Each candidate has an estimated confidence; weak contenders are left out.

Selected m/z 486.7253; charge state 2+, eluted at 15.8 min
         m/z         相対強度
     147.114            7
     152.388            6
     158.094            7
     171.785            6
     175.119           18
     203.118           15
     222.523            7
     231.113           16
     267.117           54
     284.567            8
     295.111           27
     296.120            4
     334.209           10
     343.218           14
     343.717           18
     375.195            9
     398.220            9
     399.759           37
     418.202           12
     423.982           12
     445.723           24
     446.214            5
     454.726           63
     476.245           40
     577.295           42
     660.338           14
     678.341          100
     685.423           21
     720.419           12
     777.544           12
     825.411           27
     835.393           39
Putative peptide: M(+15.99)FTTTAER
Estimated probability: 99%
PTMs: oxidation on M1; Formula: C40H65N11O15S; Theoretical neutral mass: 971.4382 Da; Explained intensity: 58%; Bonds covered: 6 of 7; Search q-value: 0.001; Residues the ladder does not order: A6-E7
Fragment ions: 175.12 [y1], 375.20 [y3], 476.25 [y4], 577.30 [y5], 678.34 [y6], 825.41 [y7], 295.11 [b2], 158.09 [y1-NH3], 231.11 [b2-CH4SO], 267.12 [a2], 454.73 [p-CH4SO^2]

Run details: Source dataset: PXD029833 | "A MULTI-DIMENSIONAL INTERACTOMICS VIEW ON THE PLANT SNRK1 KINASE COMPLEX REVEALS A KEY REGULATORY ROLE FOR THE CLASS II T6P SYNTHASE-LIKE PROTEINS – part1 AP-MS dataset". The sample analysed here came from Arabidopsis thaliana. Proteins were subjected to digestion with trypsin.